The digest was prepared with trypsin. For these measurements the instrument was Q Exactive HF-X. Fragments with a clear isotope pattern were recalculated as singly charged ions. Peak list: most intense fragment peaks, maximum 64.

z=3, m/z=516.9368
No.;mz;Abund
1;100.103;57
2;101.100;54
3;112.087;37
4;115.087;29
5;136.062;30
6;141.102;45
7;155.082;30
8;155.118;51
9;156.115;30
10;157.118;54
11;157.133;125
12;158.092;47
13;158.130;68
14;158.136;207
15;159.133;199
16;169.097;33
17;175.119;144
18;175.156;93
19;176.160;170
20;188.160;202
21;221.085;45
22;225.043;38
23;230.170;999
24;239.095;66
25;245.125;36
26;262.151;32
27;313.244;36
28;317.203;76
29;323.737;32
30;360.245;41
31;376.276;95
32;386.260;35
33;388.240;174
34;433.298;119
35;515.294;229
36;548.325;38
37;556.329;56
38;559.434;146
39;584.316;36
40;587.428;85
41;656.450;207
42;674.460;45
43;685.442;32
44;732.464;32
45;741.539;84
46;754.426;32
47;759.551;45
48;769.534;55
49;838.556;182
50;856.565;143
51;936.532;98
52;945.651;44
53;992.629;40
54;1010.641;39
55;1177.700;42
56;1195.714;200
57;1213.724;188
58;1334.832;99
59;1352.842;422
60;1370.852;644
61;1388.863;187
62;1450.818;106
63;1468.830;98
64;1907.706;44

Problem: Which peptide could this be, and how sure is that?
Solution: (tmt)-K(tmt)S(ph)LS(ph)PGVSR
Assignment confidence: 99%

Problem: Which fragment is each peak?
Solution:
imm R-NH3: 112.087
y1-NH3: 158.092
y1: 175.119
whole tag: 230.170
y2-NH3: 245.125
y2: 262.151
y5: 515.294
a1: 559.434
y6-H3PO4: 584.316
b1: 587.428
b2-H3PO4: 656.450
b2: 754.426
b3-H3PO4: 769.534
b4-H3PO4: 936.532